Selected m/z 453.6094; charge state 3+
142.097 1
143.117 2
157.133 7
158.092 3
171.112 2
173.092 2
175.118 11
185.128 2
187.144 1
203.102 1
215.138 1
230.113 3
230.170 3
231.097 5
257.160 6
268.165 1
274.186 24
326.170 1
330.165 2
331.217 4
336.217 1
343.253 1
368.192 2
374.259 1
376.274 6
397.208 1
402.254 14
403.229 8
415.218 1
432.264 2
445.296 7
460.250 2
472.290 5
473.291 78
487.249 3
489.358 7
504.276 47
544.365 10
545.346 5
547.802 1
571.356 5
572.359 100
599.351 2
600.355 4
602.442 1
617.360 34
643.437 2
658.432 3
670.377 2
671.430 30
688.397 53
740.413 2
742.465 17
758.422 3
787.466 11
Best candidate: (tmt)-TAAVVAITEVR
Match confidence: 0.99
PTMs: a TMT 6/10/11-plex tag on the N-terminus | Molecular formula: C57[13C]4H108N15[15N]O18 | Error: -5.0 ppm | Explained intensity: 89% | Bond coverage: 10 of 10 | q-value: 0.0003 | Protein: 60S ribosomal protein L8 (CTHT_0042550, G0SAJ9) | Protein's organism: Chaetomium thermophilum | Stretches of unproven order: none
Annotation: 572.359: b4 | 473.291: b3 | 688.397: y6 | 504.276: y4 | 617.360: y5 | 671.430: b5 | 274.186: y2 | 742.465: b6 | 402.254: b2 | 787.466: y7 | 175.118: y1 | 544.365: a4 | 403.229: y3 | 157.133: AI-CO internal | 445.296: a3 | 257.160: y2-NH3 | 231.097: TE internal | 331.217: b1 | 230.170: intact tag | 158.092: y1-NH3 | 487.249: y4-NH3 | 143.117: AV-CO internal | 185.128: AI internal | 171.112: AV internal | 599.351: y5-H2O | 330.165: TEV internal | 215.138: IT internal | 203.102: TE-CO internal | 374.259: a2 | 415.218: AITE internal | 187.144: IT-CO internal

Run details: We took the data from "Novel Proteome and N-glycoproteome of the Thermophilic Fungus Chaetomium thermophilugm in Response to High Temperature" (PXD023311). Organism: Thermochaetoides thermophila. Proteolysis: trypsin. Instrument: Q Exactive Plus, HCD.